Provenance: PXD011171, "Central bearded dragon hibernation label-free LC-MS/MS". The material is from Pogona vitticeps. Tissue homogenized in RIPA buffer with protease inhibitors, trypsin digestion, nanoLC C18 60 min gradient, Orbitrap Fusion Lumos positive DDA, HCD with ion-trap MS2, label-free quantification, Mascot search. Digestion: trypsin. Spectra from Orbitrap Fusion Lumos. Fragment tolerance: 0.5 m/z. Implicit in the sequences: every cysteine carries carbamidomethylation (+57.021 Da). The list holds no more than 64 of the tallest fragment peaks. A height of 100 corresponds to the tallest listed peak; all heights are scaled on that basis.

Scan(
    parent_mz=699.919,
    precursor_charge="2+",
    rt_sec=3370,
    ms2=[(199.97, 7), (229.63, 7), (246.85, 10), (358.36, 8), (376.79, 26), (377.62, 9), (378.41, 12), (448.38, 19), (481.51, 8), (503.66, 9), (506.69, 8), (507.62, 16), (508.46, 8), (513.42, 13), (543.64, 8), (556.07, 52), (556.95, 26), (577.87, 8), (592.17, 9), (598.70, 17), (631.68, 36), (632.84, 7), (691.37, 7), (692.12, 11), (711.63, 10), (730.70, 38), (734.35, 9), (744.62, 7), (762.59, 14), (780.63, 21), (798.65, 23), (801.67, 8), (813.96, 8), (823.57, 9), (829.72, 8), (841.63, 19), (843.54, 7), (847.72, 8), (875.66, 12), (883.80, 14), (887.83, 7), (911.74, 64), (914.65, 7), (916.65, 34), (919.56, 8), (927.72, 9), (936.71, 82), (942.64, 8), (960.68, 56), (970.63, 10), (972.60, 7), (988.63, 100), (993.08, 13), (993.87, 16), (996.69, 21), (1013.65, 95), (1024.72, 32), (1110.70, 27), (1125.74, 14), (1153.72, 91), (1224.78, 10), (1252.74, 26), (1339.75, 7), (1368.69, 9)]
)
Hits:
- RGVVADLSLIEVK, 0.99
Modified residues: none
Chemical formula: C62H111N17O19
Bonds covered: 8 of 12
From protein: Microtubule-associated protein (MAP2, A0A6J0SJ26)
Organism: Pogona vitticeps
Labelled peaks: 1153.72: b11; 911.74: b9; 916.65: y8; 1024.72: b10; 1252.74: b12; 798.65: b8; 780.63: b8-H2O; 996.69: a10; 1125.74: a11; 970.63: y9-NH3; 1224.78: y12-H2O or a12; 711.63: b7; 358.36: y3-NH3; 801.67: y7